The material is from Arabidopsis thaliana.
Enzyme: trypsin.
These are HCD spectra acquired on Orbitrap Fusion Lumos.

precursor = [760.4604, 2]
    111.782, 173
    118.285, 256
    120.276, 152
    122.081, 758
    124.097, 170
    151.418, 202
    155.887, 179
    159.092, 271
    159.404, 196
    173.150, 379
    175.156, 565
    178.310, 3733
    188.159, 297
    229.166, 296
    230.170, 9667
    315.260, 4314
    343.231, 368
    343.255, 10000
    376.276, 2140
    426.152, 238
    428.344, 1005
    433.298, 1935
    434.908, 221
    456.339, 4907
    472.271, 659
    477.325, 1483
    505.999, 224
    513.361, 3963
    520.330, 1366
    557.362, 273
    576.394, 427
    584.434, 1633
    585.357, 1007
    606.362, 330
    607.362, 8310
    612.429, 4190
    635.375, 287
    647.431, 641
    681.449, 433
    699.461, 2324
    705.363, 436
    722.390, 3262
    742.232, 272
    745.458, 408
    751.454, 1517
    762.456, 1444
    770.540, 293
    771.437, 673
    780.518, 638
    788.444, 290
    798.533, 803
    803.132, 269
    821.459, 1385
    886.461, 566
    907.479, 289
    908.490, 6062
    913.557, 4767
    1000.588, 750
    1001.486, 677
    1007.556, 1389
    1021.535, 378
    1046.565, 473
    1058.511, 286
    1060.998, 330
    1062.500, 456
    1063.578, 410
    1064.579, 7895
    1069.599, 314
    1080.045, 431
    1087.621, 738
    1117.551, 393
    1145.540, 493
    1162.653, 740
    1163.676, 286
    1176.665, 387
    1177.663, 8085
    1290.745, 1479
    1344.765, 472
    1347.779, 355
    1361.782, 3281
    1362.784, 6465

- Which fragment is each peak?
  intact tag 230.170, a1 315.260, b1 343.255, y1 376.276, a2 428.344, y2 433.298, b2 456.339, b3 513.361, y3 520.330, a4 584.434, y4 607.362, b4 612.429, b5-H2O 681.449, b5 699.461, y5-NH3 705.363, y5 722.390, prec-H2O^2 751.454, a6 770.540, b6-H2O 780.518, b6 798.533, y6 821.459, y7 908.490, b7 913.557, b8 1000.588, y8 1007.556, y9-H2O 1046.565, y9 1064.579, b9 1087.621, y10 1177.663

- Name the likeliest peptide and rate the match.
  #1 [TMT6plex]-IIGVSVDSSGK[TMT6plex]: 99%